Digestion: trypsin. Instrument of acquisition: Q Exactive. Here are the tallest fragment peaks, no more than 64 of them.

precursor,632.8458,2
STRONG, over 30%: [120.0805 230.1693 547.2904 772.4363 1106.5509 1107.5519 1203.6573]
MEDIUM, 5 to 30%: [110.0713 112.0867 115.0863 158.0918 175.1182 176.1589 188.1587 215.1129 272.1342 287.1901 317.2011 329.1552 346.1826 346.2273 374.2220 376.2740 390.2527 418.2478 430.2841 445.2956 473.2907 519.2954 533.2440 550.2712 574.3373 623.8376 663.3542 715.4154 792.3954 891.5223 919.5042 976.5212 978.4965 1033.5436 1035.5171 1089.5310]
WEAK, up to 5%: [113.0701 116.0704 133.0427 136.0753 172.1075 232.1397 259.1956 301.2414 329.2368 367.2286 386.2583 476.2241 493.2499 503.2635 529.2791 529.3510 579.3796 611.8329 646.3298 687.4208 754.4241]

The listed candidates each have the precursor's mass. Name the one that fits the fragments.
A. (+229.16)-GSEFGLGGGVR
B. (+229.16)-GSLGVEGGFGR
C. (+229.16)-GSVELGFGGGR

C fits best.

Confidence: secure, 99%
Annotation:
| m/z | ion |
|---|---|
| 112.0867 | R-NH3 immonium |
| 120.0805 | F immonium |
| 158.0918 | y1-NH3+ |
| 175.1182 | y1+ |
| 215.1129 | y2-NH3+ |
| 230.1693 | intact tag |
| 232.1397 | y2+ |
| 259.1956 | a1+ |
| 272.1342 | y3-NH3+ |
| 287.1901 | b1+ |
| 329.1552 | y4-NH3+ |
| 346.1826 | y4+ |
| 346.2273 | a2+ |
| 374.2220 | b2+ |
| 445.2956 | a3+ |
| 473.2907 | b3+ |
| 476.2241 | y5-NH3+ |
| 493.2499 | y5+ |
| 533.2440 | y6-NH3+ |
| 550.2712 | y6+ |
| 623.8376 | parent-H2O++ |
| 646.3298 | y7-NH3+ |
| 663.3542 | y7+ |
| 687.4208 | a5+ |
| 715.4154 | b5+ |
| 754.4241 | b6-H2O+ |
| 772.4363 | b6+ |
| 792.3954 | y8+ |
| 919.5042 | b7+ |
| 976.5212 | b8+ |
| 978.4965 | y10+ |
| 1033.5436 | b9+ |